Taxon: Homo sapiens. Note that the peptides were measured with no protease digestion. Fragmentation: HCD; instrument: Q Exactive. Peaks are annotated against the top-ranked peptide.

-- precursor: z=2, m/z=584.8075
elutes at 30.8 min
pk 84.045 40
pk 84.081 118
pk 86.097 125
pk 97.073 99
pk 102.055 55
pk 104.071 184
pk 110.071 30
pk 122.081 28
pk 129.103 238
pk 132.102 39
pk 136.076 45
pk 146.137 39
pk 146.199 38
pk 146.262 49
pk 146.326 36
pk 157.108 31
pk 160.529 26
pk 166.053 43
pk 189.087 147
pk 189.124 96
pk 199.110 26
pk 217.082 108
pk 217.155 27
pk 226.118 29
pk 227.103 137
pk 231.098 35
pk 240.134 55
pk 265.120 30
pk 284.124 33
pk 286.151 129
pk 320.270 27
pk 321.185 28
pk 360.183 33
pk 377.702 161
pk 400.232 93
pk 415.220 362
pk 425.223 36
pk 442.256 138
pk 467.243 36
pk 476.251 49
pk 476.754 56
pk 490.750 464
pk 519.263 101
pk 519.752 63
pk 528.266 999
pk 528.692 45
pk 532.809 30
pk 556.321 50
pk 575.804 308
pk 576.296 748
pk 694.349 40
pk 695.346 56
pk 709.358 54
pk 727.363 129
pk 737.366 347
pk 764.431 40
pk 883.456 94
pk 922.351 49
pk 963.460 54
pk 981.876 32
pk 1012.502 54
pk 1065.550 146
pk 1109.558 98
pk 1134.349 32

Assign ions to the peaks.
y1+ 132.10 | y2+ 189.12 | y4+ 415.22 | y7+ 727.36 | y8+ 883.46 | y9+ 1012.50 | b2+ 286.15 | b3+ 442.26 | b6++ 377.70 | b8++ 490.75 | b9++ 519.26 | y7-H2O+ 709.36 | b3-NH3+ 425.22 | b6-NH3+ 737.37 | b8-NH3+ 963.46 | precursor-H2O++ 575.80 | precursor-NH3++ 576.30 | internal PE-CO 199.11 | internal QP 226.12 | internal PE 227.10 | internal PEG 284.12 | immonium E-H2O 84.05 | immonium L/I 86.10 | immonium E 102.06

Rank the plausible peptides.
#1 RERPSQPEGL	near certain

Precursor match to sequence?
Error in ppm: +0.7 (calculated m/z 584.8071).